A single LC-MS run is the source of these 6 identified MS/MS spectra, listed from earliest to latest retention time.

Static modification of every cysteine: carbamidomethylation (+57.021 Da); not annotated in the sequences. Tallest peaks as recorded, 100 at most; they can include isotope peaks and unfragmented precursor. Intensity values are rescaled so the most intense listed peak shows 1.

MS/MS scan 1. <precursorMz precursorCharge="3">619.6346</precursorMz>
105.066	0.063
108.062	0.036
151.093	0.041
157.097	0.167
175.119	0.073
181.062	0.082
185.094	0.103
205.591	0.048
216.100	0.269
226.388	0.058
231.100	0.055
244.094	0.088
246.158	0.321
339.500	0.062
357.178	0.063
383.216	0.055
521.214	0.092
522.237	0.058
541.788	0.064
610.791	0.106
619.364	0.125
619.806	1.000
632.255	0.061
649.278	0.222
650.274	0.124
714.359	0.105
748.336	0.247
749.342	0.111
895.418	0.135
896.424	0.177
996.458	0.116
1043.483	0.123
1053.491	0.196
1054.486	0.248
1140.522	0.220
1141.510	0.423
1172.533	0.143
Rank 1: SQINEIENSQTTEHAR, probability 90%
Molecular formula: C74H121N25O31
Calculated mass: 1855.8660 Da
Share of listed intensity explained: 21%
Backbone bonds with an ion: 7 of 15
Measured neutral mass: 1855.882 Da
Annotated peaks: y1 (175.119) | b2 (216.100) | y2 (246.158) | int. INE (357.178) | y3 (383.216) | y9^2+ (522.237) | y6 (714.359) | y9 (1043.483) | y10 (1172.533)

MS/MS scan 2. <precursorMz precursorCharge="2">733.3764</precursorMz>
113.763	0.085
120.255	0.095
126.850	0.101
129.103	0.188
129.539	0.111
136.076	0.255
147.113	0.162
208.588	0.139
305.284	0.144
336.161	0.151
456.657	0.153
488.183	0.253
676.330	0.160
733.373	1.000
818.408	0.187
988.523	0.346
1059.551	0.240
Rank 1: TAYAAGLAAQNASEK, probability 90%
Molecular formula: C62H100N18O23
Calculated mass: 1464.7209 Da
Share of listed intensity explained: 71%
Backbone bonds with an ion: 6 of 14
Measured neutral mass: 1464.738 Da
Annotated peaks: y1-H2O (129.103) | immonium Y (136.076) | y1 (147.113) | b3 (336.161) | y6 (676.330) | prec^2+ (733.373) | y8 (818.408) | y10 (988.523) | y11 (1059.551)

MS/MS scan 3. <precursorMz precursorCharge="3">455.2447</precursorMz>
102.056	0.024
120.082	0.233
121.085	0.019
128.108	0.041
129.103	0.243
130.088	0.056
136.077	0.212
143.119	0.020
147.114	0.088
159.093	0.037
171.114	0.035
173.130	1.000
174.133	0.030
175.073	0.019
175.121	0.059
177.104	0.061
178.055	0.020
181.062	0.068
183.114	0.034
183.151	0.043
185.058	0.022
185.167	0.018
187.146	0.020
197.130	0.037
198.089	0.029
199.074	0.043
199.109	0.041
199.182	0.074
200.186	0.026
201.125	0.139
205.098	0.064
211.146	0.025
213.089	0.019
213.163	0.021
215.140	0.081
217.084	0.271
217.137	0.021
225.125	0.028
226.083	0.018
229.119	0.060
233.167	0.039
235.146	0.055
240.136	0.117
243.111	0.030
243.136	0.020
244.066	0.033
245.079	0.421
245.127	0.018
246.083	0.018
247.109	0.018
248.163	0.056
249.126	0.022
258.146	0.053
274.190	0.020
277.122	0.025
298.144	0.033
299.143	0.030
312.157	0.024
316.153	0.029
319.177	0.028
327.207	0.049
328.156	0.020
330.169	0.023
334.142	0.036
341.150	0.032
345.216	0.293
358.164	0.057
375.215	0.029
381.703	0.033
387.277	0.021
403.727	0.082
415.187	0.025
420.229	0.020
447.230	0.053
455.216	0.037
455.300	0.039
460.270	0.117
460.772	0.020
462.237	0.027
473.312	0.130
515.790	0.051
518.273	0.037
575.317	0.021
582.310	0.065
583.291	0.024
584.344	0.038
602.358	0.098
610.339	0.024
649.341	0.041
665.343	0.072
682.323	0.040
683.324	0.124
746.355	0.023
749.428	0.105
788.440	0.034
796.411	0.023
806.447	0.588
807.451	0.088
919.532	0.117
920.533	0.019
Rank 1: SLDEIGFEKPTK, probability 99%
Molecular formula: C61H98N14O21
Calculated mass: 1362.7031 Da
Share of listed intensity explained: 75%
Backbone bonds with an ion: 10 of 11
Measured neutral mass: 1362.712 Da
Annotated peaks: immonium E (102.056) | immonium F (120.082) | immonium F isotope (121.085) | y1-H2O (129.103) | y1-NH3 (130.088) | int. IG-CO (143.119) | y1 (147.114) | int. IG (171.114) | a2 (173.130) | a2 isotope (174.133) | int. GF-CO (177.104) | b2-H2O (183.114) | int. PT (199.109) | b2 (201.125) | int. GF (205.098) | int. EI-CO (215.140) | int. DE-CO (217.084) | int. EI-H2O (225.125) | int. LD (229.119) | int. EK-H2O (240.136) | int. EI (243.136) | int. DE (245.079) | int. DE isotope (246.083) | y2 (248.163) | int. FE-CO (249.126) | int. EK (258.146) | int. FE (277.122) | b3-H2O (298.144) | b3 (316.153) | y3-H2O (327.207) | int. GFE (334.142) | y3 (345.216) | int. LDE (358.164) | y6^2+ (375.215) | y7^2+ (403.727) | int. DEIG (415.187) | int. EIGF (447.230) | y4-H2O (455.300) | y8^2+ (460.270) | y8^2+ isotope (460.772) | int. GFEK (462.237) | y4 (473.312) | y9-H2O^2+ (515.790) | y10^2+ (582.310) | y5-H2O (584.344) | y5 (602.358) | y6 (749.428) | y7-H2O (788.440) | y7 (806.447) | y7 isotope (807.451) | y8 (919.532) | y8 isotope (920.533)

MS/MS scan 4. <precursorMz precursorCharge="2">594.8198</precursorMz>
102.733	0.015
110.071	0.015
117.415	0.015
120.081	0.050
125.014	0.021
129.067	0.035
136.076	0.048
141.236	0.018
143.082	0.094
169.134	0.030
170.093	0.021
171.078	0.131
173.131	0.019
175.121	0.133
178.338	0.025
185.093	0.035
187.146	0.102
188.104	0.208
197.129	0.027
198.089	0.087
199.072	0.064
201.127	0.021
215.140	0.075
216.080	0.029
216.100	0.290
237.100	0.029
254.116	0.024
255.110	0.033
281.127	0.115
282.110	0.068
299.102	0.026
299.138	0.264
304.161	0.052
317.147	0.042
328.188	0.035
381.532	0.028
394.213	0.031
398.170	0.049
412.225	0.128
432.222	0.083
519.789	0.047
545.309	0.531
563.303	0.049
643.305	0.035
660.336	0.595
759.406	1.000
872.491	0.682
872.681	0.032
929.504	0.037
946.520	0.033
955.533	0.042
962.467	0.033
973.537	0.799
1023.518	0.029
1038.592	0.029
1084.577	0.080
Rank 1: NTTLVDLQER, probability 99%
Molecular formula: C49H85N15O19
Calculated mass: 1187.6146 Da
Share of listed intensity explained: 79%
Backbone bonds with an ion: 8 of 9
Measured neutral mass: 1187.625 Da
Annotated peaks: y1 (175.121) | int. TL-CO (187.146) | a2 (188.104) | int. TL-H2O (197.129) | b2-H2O (198.089) | b2-NH3 (199.072) | int. TL (215.140) | b2 (216.100) | b3-H2O (299.138) | y2 (304.161) | b3 (317.147) | int. LVD (328.188) | b4-H2O (412.225) | y3 (432.222) | y4 (545.309) | y5-NH3 (643.305) | y5 (660.336) | y6 (759.406) | y7 (872.491) | y8-H2O (955.533) | y8 (973.537)

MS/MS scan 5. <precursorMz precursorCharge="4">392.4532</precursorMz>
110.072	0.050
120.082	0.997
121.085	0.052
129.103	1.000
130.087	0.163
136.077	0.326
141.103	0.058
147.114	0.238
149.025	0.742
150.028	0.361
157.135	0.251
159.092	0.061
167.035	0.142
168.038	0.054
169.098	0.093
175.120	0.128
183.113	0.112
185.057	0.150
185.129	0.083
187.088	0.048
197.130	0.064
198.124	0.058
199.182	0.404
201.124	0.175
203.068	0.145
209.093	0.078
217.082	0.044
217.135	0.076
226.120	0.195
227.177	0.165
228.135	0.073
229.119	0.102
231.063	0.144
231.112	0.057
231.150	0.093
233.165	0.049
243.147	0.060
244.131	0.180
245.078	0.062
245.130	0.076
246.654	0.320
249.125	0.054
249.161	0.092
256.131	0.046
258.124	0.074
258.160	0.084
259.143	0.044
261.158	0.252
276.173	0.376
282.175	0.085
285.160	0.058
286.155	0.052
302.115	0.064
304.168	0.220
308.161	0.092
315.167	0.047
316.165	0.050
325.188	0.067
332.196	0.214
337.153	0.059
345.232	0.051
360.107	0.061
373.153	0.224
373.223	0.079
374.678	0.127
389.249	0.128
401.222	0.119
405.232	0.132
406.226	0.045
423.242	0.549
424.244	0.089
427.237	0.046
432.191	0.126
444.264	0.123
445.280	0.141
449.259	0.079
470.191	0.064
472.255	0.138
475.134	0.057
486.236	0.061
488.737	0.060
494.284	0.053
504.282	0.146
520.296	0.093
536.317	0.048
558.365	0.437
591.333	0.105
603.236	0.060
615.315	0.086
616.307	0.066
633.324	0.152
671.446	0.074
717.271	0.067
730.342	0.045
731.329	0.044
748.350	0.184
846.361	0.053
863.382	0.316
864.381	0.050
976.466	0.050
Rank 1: FKFPALDDEDKNK, probability 99%
Molecular formula: C71H107N17O23
Calculated mass: 1565.7726 Da
Share of listed intensity explained: 44%
Backbone bonds with an ion: 10 of 12
Measured neutral mass: 1565.784 Da
Annotated peaks: immonium F (120.082) | immonium F isotope (121.085) | y1-H2O (129.103) | y1-NH3 (130.087) | y1 (147.114) | y2-H2O (243.147) | y2-NH3 (244.131) | b2-H2O (258.160) | b2-NH3 (259.143) | y2 (261.158) | b2 (276.173) | y5-H2O^2+ (308.161) | int. DDE (360.107) | int. KFP (373.223) | y6^2+ (374.678) | b7-H2O^2+ (401.222) | b3-H2O (405.232) | b3 (423.242) | b3 isotope (424.244) | y7^2+ (432.191) | int. KFPA (444.264) | int. DDED (475.134) | y8^2+ (488.737) | y4 (504.282) | b4 (520.296) | b5 (591.333) | y5-H2O (615.315) | y5 (633.324) | y6-H2O (730.342) | y6-NH3 (731.329) | y6 (748.350) | y7-NH3 (846.361) | y7 (863.382) | y7 isotope (864.381) | y8 (976.466)

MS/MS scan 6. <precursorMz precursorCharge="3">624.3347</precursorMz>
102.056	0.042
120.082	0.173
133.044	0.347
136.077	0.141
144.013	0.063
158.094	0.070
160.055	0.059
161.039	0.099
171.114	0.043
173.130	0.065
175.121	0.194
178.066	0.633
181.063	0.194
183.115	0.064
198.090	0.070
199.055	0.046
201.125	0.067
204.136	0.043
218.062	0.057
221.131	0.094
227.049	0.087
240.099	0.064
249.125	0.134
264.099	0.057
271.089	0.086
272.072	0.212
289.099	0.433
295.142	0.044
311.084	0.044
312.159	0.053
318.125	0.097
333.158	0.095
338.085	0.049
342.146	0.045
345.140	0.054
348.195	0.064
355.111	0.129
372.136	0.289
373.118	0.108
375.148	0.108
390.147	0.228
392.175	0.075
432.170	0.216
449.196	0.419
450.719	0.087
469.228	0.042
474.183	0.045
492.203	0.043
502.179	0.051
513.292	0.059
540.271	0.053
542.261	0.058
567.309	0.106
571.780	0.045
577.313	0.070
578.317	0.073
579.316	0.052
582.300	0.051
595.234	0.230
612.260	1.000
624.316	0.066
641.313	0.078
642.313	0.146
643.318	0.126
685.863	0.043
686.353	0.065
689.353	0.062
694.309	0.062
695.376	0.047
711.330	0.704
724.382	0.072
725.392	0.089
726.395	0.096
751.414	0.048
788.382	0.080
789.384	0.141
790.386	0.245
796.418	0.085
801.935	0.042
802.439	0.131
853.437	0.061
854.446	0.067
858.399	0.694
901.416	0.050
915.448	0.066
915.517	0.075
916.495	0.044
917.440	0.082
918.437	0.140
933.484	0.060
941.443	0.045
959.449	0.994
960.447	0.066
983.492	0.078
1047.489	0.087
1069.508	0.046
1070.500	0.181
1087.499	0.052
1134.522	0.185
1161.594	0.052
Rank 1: GNPTIQVEVHTISGAYGK, probability 90%
Molecular formula: C82H131N23O27
Calculated mass: 1869.9585 Da
Share of listed intensity explained: 7%
Backbone bonds with an ion: 9 of 17
Measured neutral mass: 1869.982 Da
Annotated peaks: immonium E (102.056) | immonium Y (136.077) | y2 (204.136) | y7^2+ (348.195) | y16^3+ (567.309) | y6 (582.300) | y13-H2O^2+ (685.863) | y13-NH3^2+ (686.353) | y7 (695.376) | y14^2+ (751.414) | y8 (796.418) | y15^2+ (801.935) | y9 (933.484) | y11 (1161.594)

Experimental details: The proteins were cleaved with trypsin. Acquisition: HCD on Orbitrap Fusion Lumos.